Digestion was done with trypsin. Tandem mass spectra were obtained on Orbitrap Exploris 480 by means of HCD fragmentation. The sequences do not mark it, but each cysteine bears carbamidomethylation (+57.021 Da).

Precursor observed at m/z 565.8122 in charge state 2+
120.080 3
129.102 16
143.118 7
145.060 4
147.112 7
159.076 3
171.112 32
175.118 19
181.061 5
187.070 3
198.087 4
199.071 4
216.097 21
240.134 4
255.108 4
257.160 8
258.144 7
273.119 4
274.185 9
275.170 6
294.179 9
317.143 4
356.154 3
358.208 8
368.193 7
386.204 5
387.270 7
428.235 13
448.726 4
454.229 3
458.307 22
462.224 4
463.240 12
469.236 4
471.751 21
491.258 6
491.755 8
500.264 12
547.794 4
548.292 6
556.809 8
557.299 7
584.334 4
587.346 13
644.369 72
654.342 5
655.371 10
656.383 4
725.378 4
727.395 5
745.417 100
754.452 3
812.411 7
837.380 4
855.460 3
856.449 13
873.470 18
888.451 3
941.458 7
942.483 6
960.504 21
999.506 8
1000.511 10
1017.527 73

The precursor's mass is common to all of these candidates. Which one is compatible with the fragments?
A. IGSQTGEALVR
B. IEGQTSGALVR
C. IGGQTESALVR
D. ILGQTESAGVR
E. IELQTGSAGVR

Candidate A, IGSQTGEALVR. Matched b and y ions by option: 14 for A, 5 for B, 7 for C, 3 for D and 3 for E.

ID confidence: 99%
Ions assigned:
- a2, 143.118
- internal GS, 145.060
- internal TG, 159.076
- b2, 171.112
- y1, 175.118
- internal GE, 187.070
- internal SQ-H2O, 198.087
- internal SQ, 216.097
- b3-H2O, 240.134
- internal GSQ-H2O, 255.108
- y2-NH3, 257.160
- b3, 258.144
- internal GSQ, 273.119
- y2, 274.185
- y5^2, 294.179
- internal SQT, 317.143
- a4, 358.208
- b4-H2O, 368.193
- b4, 386.204
- y3, 387.270
- y8-H2O^2, 428.235
- y4, 458.307
- b5-H2O, 469.236
- y9-H2O^2, 471.751
- y10-H2O^2, 500.264
- prec-H2O^2, 556.809
- prec-NH3^2, 557.299
- y5, 587.346
- y6, 644.369
- y7, 745.417
- y8-H2O, 855.460
- y8-NH3, 856.449
- y8, 873.470
- y9, 960.504
- y10-NH3, 1000.511
- y10, 1017.527